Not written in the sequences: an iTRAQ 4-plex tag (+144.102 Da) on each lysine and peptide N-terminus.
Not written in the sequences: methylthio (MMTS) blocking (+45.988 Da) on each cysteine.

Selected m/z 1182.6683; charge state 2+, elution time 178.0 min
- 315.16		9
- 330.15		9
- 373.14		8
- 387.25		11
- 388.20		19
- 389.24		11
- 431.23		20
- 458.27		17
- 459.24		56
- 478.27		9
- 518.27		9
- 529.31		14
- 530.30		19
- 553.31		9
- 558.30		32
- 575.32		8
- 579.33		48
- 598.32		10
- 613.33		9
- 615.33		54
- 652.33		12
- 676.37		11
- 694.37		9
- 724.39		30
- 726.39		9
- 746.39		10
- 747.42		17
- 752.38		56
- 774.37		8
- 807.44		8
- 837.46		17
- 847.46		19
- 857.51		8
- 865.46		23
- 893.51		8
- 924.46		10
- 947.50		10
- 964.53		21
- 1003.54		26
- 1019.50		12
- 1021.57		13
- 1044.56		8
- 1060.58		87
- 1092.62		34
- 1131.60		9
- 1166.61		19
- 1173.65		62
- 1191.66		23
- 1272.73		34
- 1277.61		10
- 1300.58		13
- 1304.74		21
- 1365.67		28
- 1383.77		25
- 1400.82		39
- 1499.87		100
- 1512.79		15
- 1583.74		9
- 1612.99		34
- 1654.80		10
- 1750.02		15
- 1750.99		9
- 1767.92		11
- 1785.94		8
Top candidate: ENAVGHIVQVIGPVIDVAFSR
Probability correct: 99%
Calculated mass: 2363.3083 Da
Bonds covered: 13 of 20
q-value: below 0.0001
Neutral mass: 2363.322 Da
Order taken from the database: E1-N2, P13-V14, I15-D16, V17-R21
Assigned peaks:
mz,ion
388.20,b2
431.23,a3
459.24,b3
558.30,b4
579.33,y5
615.33,b5
724.39,a6
752.38,b6
807.44,y7
847.46,b7-H2O
865.46,b7
893.51,b16++
947.50,b8-NH3
964.53,b8
1003.54,y9
1060.58,y10
1173.65,y11
1191.66,b10
1272.73,y12
1304.74,b11
1383.77,y13-NH3
1499.87,y14
1750.02,y16

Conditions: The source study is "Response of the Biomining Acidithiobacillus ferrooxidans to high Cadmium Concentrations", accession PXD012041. The sample was sourced from Acidithiobacillus ferrooxidans ATCC 53993. Sample conditions: strain: ATCC 53993; material: cells; itraq mix: control (114), adapted to 100 mM CdSO4 (115), 60 min shock in 75 mM CdSO4 (116). Cleaved with trypsin. Acquisition instrument: TripleTOF 5600.